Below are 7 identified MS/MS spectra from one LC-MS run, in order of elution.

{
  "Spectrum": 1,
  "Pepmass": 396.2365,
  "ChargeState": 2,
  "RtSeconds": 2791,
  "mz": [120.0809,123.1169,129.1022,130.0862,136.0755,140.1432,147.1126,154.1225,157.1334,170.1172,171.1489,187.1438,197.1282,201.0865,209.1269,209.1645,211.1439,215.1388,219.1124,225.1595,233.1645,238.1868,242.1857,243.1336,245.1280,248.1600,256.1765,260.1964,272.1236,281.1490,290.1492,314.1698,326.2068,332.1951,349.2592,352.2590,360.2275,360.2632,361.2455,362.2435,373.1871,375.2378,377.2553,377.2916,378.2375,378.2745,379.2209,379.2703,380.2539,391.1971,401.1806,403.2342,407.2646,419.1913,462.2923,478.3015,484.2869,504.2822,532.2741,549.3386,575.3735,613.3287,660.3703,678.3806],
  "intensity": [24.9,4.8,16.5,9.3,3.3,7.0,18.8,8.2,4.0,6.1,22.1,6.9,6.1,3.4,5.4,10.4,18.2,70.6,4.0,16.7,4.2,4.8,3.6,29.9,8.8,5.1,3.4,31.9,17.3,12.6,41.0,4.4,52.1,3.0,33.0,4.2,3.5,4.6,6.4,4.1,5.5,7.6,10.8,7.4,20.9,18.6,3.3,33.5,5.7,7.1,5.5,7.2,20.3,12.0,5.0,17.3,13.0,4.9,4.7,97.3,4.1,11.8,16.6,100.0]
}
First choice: IEAAFLK (confident, 99%)
Formula: C38H62N8O10
Calculated monoisotopic mass: 790.4589 Da
Measured neutral mass: 790.458 Da
Labelled peaks: 147.1126 [y1], 260.1964 [y2], 407.2646 [y3], 478.3015 [y4], 549.3386 [y5], 678.3806 [y6], 243.1336 [b2], 314.1698 [b3], 532.2741 [b5], 129.1022 [y1-H2O], 130.0862 [y1-NH3], 242.1857 [y2-H2O], 660.3703 [y6-H2O], 215.1388 [a2], 504.2822 [a5], 201.0865 [int(EA)], 219.1124 [int(AF)], 272.1236 [int(EAA)], 290.1492 [int(AAF)], 332.1951 [int(AFL)], 403.2342 [int(AAFL)], 419.1913 [int(EAAF)], 120.0809 [imm. F]
Probable second peptide in the scan: RVLDELTLTK (3+, m/z 396.57): 248.1600 [y2], 256.1765 [b2], 361.2455 [y3], 462.2923 [y4], 484.2869 [b4], 575.3735 [y5], 613.3287 [b5]

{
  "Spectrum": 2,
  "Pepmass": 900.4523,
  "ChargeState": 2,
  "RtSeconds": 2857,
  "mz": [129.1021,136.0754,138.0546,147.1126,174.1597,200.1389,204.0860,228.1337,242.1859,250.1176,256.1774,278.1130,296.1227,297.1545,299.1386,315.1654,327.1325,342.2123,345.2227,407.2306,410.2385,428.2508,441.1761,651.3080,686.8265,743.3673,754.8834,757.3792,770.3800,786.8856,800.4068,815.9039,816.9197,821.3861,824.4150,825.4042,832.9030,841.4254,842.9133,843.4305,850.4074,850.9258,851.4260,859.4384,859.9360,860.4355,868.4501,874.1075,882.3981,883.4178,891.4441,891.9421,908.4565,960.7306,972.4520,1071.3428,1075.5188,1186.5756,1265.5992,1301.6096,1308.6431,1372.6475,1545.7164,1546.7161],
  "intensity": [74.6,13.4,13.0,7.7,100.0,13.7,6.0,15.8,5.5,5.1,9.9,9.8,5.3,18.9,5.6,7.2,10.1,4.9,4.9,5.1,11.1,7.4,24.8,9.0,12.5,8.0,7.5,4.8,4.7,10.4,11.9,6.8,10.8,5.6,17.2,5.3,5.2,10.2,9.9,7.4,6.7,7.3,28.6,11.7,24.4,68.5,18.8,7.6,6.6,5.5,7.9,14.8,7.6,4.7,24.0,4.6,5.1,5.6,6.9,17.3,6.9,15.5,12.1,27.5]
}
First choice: NLSIADTIGDHQQM[+15.9949]IK (confident, 99%)
Formula: C75H126N22O27S
Calculated monoisotopic mass: 1798.8883 Da
Measured neutral mass: 1798.890 Da
Labelled peaks: 147.1126 [y1], 407.2306 [y3], 800.4068 [y6], 972.4520 [y8], 1186.5756 [y10], 1301.6096 [y11], 651.3080 [y11 2+], 1372.6475 [y12], 686.8265 [y12 2+], 743.3673 [y13 2+], 786.8856 [y14 2+], 843.4305 [y15 2+], 228.1337 [b2], 315.1654 [b3], 428.2508 [b4], 1265.5992 [b12], 129.1021 [y1-H2O], 242.1859 [y2-H2O], 908.4565 [y8-CH4SO], 1308.6431 [y12-CH4SO], 754.8834 [y14-CH4SO 2+], 297.1545 [b3-H2O], 410.2385 [b4-H2O], 200.1389 [a2], 868.4501 [p-CH4SO 2+], 891.4441 [p-H2O 2+], 891.9421 [p-NH3 2+]

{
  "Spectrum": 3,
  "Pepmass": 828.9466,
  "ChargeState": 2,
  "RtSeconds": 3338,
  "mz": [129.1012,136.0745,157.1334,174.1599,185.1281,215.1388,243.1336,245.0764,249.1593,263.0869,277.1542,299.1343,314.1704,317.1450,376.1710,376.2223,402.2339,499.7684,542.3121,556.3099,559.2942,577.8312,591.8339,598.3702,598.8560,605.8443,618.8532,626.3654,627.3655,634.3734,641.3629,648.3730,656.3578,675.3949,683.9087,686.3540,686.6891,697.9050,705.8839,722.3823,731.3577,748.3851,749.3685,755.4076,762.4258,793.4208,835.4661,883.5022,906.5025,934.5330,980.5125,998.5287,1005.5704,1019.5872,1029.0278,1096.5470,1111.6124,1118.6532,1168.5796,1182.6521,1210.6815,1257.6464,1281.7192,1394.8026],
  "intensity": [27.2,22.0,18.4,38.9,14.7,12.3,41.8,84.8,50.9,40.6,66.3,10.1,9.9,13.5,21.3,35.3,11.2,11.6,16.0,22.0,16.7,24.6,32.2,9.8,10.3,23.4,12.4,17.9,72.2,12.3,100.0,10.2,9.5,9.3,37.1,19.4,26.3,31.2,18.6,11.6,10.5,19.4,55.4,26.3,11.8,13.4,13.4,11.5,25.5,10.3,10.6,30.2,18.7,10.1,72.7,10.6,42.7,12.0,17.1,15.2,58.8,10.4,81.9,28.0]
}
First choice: YLVLHEKDIVAIED (confident, 99%)
Formula: C76H121N17O24
Calculated monoisotopic mass: 1655.8770 Da
Measured neutral mass: 1655.879 Da
Labelled peaks: 263.0869 [y2], 376.1710 [y3], 1168.5796 [y10], 277.1542 [b2], 376.2223 [b3], 626.3654 [b5], 755.4076 [b6], 883.5022 [b7], 998.5287 [b8], 499.7684 [b8 2+], 1111.6124 [b9], 556.3099 [b9 2+], 1210.6815 [b10], 605.8443 [b10 2+], 1281.7192 [b11], 641.3629 [b11 2+], 1394.8026 [b12], 697.9050 [b12 2+], 762.4258 [b13 2+], 245.0764 [y2-H2O], 980.5125 [b8-H2O], 249.1593 [a2], 598.3702 [a5], 157.1334 [int(AI-CO)], 185.1281 [int(AI)], 215.1388 [int(IE-CO)], 243.1336 [int(IE)], 314.1704 [int(AIE)], 136.0745 [imm. Y]

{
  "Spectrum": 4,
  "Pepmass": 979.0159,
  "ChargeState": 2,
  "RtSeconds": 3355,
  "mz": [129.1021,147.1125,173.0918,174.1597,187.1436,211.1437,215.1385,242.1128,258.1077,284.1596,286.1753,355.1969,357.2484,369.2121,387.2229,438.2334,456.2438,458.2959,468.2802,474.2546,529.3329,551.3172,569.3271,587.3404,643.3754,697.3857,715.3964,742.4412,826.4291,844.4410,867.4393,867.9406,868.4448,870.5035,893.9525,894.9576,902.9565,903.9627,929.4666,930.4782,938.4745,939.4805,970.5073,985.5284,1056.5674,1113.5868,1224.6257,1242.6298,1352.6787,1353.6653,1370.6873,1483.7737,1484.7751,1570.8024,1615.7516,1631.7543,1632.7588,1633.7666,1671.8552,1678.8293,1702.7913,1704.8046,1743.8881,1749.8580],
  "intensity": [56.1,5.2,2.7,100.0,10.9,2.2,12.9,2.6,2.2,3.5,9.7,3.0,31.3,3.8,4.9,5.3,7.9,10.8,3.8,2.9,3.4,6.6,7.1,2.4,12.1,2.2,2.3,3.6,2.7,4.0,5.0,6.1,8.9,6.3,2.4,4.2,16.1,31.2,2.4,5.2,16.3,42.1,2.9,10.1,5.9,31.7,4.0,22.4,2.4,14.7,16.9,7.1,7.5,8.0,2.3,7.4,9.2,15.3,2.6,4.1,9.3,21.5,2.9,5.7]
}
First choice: TLATSLQEGADQVNATPLK (confident, 99%)
Formula: C83H141N23O31
Calculated monoisotopic mass: 1956.0164 Da
Measured neutral mass: 1956.017 Da
Labelled peaks: 147.1125 [y1], 357.2484 [y3], 458.2959 [y4], 529.3329 [y5], 643.3754 [y6], 742.4412 [y7], 870.5035 [y8], 985.5284 [y9], 1056.5674 [y10], 1113.5868 [y11], 1242.6298 [y12], 1370.6873 [y13], 1483.7737 [y14], 1570.8024 [y15], 1671.8552 [y16], 215.1385 [b2], 286.1753 [b3], 387.2229 [b4], 474.2546 [b5], 587.3404 [b6], 715.3964 [b7], 844.4410 [b8], 129.1021 [y1-H2O], 1224.6257 [y12-H2O], 1352.6787 [y13-H2O], 1353.6653 [y13-NH3], 369.2121 [b4-H2O], 456.2438 [b5-H2O], 569.3271 [b6-H2O], 697.3857 [b7-H2O], 826.4291 [b8-H2O], 187.1436 [a2], 970.5073 [p-NH3 2+], 258.1077 [int(EGA)], 1484.7751 [y14 13C]

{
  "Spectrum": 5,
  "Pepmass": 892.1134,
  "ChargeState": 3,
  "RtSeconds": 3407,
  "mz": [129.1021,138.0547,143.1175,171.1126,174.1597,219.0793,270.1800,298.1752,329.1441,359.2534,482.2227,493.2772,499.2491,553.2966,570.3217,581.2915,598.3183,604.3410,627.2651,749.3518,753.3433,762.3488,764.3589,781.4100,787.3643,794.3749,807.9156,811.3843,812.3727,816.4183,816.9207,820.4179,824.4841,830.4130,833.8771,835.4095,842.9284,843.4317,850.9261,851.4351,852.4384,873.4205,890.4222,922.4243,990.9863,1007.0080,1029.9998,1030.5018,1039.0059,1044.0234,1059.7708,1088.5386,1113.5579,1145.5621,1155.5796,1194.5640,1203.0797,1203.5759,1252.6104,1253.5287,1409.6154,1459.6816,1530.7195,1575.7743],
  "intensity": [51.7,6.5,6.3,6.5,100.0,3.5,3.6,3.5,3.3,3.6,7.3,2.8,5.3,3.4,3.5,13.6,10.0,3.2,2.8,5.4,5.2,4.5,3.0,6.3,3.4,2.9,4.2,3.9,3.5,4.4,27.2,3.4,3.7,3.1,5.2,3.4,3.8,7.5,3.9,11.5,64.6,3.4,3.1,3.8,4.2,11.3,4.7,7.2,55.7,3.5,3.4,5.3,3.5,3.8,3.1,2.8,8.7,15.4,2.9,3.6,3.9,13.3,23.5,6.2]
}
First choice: GLVDNVPSIIKEGVSEDEANDM[+15.9949]KAK (probable, 90%)
Formula: C112H188N30O43S
Calculated monoisotopic mass: 2673.3167 Da
Measured neutral mass: 2673.318 Da
Labelled peaks: 493.2772 [y4], 922.4243 [y8], 1253.5287 [y11], 627.2651 [y11 2+], 1409.6154 [y13], 833.8771 [y15 2+], 890.4222 [y16 2+], 1039.0059 [y19 2+], 1088.5386 [y20 2+], 1145.5621 [y21 2+], 1203.0797 [y22 2+], 1252.6104 [y23 2+], 835.4095 [y23 3+], 171.1126 [b2], 270.1800 [b3], 499.2491 [b5], 598.3183 [b6], 129.1021 [y1-H2O], 1007.0080 [y19-CH4SO 2+], 1029.9998 [y19-H2O 2+], 1030.5018 [y19-NH3 2+], 1113.5579 [y21-CH4SO 2+], 1194.5640 [y22-NH3 2+], 482.2227 [b5-NH3], 581.2915 [b6-NH3], 143.1175 [a2], 570.3217 [a6], 298.1752 [int(PSI)], 329.1441 [int(VDN)], 1203.5759 [y22 2+ 13C]

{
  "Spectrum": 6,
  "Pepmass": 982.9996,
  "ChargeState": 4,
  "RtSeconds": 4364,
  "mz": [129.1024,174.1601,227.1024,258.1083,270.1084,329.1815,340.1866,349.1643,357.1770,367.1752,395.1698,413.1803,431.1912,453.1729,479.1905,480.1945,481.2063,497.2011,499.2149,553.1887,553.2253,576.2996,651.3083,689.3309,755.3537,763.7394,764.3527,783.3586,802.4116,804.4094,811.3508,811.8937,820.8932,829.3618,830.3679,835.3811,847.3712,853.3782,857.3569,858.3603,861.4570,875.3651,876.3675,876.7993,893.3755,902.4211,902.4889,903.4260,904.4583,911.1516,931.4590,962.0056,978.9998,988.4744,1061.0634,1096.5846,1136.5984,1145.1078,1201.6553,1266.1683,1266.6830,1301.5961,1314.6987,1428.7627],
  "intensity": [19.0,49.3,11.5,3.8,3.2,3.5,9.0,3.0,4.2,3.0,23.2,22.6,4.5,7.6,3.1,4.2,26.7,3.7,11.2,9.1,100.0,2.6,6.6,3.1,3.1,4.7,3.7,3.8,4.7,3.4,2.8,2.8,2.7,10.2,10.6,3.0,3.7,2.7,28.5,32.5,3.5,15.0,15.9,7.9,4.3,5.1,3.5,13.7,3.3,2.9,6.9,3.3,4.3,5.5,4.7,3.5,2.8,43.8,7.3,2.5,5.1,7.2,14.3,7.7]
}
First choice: ADAVKGM[+15.9949]IEGPDTPELPASILQNHPDVTVIIDEAAASK (probable, 90%)
Formula: C170H278N44O60S
Calculated monoisotopic mass: 3927.9776 Da
Measured neutral mass: 3927.969 Da
Labelled peaks: 576.2996 [y6], 804.4094 [y8], 1428.7627 [y14], 904.4583 [y17 2+], 1061.0634 [y20 2+], 1096.5846 [y21 2+], 1145.1078 [y22 2+], 763.7394 [y22 3+], 1201.6553 [y23 2+], 1266.1683 [y24 2+], 1314.6987 [y25 2+], 876.7993 [y25 3+], 258.1083 [b3], 357.1770 [b4], 689.3309 [b7], 802.4116 [b8], 931.4590 [b9], 988.4744 [b10], 1301.5961 [b13], 651.3083 [b13 2+], 764.3527 [b15 2+], 820.8932 [b16 2+], 129.1024 [y1-H2O], 1136.5984 [y22-NH3 2+], 755.3537 [b15-H2O 2+], 811.8937 [b16-H2O 2+], 329.1815 [a4], 270.1084 [int(GPD)], 340.1866 [int(PEL)], 349.1643 [int(NHP)]

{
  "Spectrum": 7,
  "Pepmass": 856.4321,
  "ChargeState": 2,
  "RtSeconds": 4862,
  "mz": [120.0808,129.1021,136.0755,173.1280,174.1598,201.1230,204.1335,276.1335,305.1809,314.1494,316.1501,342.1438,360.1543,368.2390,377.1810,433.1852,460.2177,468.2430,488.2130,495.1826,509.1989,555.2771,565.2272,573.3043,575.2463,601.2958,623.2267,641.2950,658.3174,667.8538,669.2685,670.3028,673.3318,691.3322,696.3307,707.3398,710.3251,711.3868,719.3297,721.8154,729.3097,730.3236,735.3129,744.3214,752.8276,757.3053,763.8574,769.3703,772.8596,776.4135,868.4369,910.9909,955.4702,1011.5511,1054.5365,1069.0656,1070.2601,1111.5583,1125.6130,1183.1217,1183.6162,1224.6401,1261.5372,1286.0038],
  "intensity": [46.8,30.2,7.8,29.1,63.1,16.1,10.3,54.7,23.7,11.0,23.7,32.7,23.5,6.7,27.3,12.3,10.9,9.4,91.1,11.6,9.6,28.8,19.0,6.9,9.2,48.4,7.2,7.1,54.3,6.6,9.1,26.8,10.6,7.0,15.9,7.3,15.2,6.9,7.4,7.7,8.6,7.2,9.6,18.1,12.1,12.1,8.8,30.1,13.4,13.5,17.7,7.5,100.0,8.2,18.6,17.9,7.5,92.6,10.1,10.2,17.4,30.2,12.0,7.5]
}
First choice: [-17.0265]-QTFQLGVSVVDSYTGK (confident, 99%)
Formula: C77H118N18O26
Calculated monoisotopic mass: 1710.8465 Da
Measured neutral mass: 1710.850 Da
Labelled peaks: 204.1335 [y2], 305.1809 [y3], 468.2430 [y4], 555.2771 [y5], 670.3028 [y6], 769.3703 [y7], 868.4369 [y8], 955.4702 [y9], 1054.5365 [y10], 1111.5583 [y11], 1224.6401 [y12], 360.1543 [b3], 488.2130 [b4], 601.2958 [b5], 658.3174 [b6], 129.1021 [y1-H2O], 667.8538 [y13-H2O 2+], 342.1438 [b3-H2O], 641.2950 [b6-NH3], 460.2177 [a4], 573.3043 [a5], 276.1335 [int(FQ)], 377.1810 [int(TFQ)], 120.0808 [imm. F], 136.0755 [imm. Y]

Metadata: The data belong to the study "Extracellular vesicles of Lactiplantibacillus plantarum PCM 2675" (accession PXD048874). Conditions of this sample: organism: Lactiplantibacillus plantarum; strain: PCM 2675; material: extracellular vesicles; medium: MRS agar. Protease for the digest: trypsin. Instrument used: Q Exactive HF.